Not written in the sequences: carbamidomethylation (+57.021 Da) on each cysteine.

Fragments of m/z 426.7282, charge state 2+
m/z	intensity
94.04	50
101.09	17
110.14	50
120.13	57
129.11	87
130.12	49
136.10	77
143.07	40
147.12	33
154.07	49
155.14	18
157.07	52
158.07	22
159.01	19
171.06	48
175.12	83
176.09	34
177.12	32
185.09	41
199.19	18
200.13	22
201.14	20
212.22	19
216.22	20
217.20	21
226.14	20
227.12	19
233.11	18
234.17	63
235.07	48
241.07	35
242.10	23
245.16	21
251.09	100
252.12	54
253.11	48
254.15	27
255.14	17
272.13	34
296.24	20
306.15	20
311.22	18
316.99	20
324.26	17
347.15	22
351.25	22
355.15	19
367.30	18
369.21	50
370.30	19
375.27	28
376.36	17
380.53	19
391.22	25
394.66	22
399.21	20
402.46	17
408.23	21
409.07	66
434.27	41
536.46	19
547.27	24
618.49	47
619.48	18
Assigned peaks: 129.11 y1-H2O, 147.12 y1, 234.17 y2, 306.15 b3, 347.15 y3, 434.27 y4, 547.27 y5, 618.49 y6, 619.48 y6 isotope
Peptide: SM[Oxidation]AISLSK
Confidence in the match: probable, 90%
Other possibilities: n/a
Mods: oxidation on M2
Chemical formula: C35H65N9O13S
Theoretical neutral mass: 851.4423 Da
Precursor error: -0.5 ppm
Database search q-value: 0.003
Protein: OTU domain-containing protein 1 (Otud1, Q9CUB6)
Position in protein: 438-445
Protein's organism: Mus musculus

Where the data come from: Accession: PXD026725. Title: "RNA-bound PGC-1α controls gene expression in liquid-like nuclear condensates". Sample source (organism): Mus musculus. Protease used: trypsin. MS2 resolution: low (0.5 m/z tolerance).